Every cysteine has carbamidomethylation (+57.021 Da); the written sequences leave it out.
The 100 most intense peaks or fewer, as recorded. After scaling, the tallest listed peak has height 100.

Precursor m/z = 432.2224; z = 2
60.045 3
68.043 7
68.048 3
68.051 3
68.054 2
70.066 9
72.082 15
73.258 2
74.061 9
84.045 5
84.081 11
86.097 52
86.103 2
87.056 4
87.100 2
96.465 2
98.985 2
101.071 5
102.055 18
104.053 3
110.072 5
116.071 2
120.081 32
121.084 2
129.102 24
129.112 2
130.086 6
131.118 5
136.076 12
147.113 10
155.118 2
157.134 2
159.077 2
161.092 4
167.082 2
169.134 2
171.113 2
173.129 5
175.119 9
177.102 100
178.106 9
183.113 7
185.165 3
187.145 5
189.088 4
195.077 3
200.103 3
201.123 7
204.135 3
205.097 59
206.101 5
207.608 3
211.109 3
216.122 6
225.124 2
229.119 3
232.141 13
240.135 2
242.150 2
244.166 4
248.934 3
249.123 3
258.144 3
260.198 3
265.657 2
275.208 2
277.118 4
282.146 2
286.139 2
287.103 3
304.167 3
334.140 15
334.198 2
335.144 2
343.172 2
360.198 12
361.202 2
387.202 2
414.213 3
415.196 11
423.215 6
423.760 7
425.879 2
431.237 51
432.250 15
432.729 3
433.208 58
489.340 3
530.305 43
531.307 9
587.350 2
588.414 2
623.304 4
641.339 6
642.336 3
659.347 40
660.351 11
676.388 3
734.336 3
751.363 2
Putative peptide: GFEVAQGR
Reliability: 0.99
Mods: none | Chemical formula: C37H58N12O12 | Taxon: Pristionchus pacificus | Measured neutral mass: 862.430 Da | Order taken from the database: G1-F2
Assignments: 72.082 is imm(V), 84.045 is imm(E-H2O), 101.071 is imm(Q), 102.055 is imm(E), 120.081 is imm(F), 121.084 is imm(F) 13C, 171.113 is VA internal, 175.119 is y1, 177.102 is a2, 178.106 is a2 13C, 200.103 is AQ internal, 201.123 is EV-CO internal, 205.097 is b2, 206.101 is b2 13C, 207.608 is y4-NH3++, 211.109 is EV-H2O internal, 216.122 is y4++, 229.119 is EV internal, 232.141 is y2, 249.123 is FE-CO internal, 265.657 is y5++, 277.118 is FE internal, 334.140 is b3, 335.144 is b3 13C, 343.172 is y3-NH3, 360.198 is y3, 361.202 is y3 13C, 414.213 is y4-NH3, 415.196 is b4-H2O, 423.215 is precursor-H2O++, 530.305 is y5, 531.307 is y5 13C, 641.339 is y6-H2O, 659.347 is y6, 660.351 is y6 13C

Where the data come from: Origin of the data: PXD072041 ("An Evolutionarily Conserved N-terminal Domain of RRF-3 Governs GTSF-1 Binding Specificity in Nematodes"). The study's record names Caenorhabditis briggsae and Pristionchus pacificus. The study tests whether the nematode GTSF-1 binds the RNA-dependent RNA polymerase RRF-3, rather than PIWI, across nematode species, and maps the binding domain. Immunoprecipitation with mass spectrometry of GTSF-1 from gravid adult lysates of C. briggsae and P. pacificus was compared with rabbit IgG control pull-downs or gtsf-1 deletion animals, with 4 biological replicates. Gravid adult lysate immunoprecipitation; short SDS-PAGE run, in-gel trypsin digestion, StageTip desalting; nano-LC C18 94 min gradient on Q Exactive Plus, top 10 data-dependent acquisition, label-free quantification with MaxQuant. Experimental condition: material: whole animals (gravid adults); genotype: wild type; treatment: IgG control (rabbit IgG); time: adult; extract: immunoprecipitation. Digest: trypsin. The peptide ions were fragmented by HCD; the mass spectrometer was Q Exactive Plus.